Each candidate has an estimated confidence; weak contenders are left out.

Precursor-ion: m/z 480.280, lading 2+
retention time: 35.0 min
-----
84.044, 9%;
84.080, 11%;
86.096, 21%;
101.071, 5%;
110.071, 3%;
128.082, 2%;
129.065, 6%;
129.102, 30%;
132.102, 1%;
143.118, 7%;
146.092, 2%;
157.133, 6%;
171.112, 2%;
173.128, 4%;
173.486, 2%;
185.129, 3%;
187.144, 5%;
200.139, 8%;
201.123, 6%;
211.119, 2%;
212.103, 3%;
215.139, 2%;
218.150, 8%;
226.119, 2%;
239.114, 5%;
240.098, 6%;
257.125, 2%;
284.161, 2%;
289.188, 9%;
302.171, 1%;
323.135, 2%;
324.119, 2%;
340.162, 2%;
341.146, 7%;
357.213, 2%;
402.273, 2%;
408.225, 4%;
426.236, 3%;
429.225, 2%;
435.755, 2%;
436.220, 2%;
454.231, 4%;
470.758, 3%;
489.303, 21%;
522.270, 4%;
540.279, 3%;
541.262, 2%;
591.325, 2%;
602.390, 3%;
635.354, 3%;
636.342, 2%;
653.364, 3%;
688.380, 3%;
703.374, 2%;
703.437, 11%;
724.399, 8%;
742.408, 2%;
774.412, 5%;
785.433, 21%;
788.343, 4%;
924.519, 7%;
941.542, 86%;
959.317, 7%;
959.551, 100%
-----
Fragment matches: 218.15 is y2, 289.19 is y3, 402.27 is y4, 489.30 is y5, 602.39 is y6, 703.44 is y7, 257.13 is b2, 742.41 is b7, 435.76 is b8^2, 200.14 is y2-H2O, 201.12 is y2-NH3, 239.11 is b2-H2O, 240.10 is b2-NH3, 340.16 is b3-H2O, 341.15 is b3-NH3, 454.23 is b4-NH3, 540.28 is b5-H2O, 541.26 is b5-NH3, 653.36 is b6-H2O, 724.40 is b7-H2O, 101.07 is a1, 959.55 is precursor, 284.16 is internal-TLS-H2O, 302.17 is internal-TLS, 84.04 is imm(Q-NH3), 84.08 is imm(K-NH3), 86.10 is imm(L/I)
Best candidate: QQTLSIAKA
Estimated confidence: uncertain
Other possibilities: QQTISIAKA [uncertain]
Observed mass: 958.545 Da

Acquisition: This sample is of Homo sapiens origin. Experimental condition: run type: fraction series; strain: SK-N-MC expressing HLA-A*02:01; material: cells; health: Ewing sarcoma; treatment: untreated; extract: HLA class I peptides (bb7.2 immunoprecipitation); fraction: 3. Digestion: none; peptides measured without protease treatment. Instrument: Orbitrap Fusion.